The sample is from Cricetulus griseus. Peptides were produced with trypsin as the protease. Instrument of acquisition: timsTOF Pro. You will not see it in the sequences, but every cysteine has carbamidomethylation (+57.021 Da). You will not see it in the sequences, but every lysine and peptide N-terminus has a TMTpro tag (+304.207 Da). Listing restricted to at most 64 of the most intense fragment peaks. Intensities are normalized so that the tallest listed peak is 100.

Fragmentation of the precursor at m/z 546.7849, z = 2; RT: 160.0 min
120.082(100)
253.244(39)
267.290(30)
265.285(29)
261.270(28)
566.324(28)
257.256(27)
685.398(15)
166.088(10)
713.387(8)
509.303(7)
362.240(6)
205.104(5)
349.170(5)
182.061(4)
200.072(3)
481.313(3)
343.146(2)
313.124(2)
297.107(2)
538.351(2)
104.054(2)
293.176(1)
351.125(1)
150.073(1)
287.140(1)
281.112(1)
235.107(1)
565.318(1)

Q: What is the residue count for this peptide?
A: Peptide length = 7 residues.

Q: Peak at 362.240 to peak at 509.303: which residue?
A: The match is phenylalanine (F): gap 147.063, residue mass 147.068.

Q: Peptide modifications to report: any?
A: No modifications to list.

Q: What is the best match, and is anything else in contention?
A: GFGFVDF [firm]

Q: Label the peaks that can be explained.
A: imm F at 120.082, y1 at 166.088, y2 at 281.112, b1 at 362.240, a2 at 481.313, b2 at 509.303, b3 at 566.324, a4 at 685.398, b4 at 713.387

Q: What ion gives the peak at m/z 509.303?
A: That's b2 at m/z 509.303, in other words the first 2 residues (GF), charge 1+.

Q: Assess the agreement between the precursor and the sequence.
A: The error is -5.5 ppm relative to the theoretical m/z of 546.7879.

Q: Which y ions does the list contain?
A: y1 and y2.

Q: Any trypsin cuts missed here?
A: No missed sites.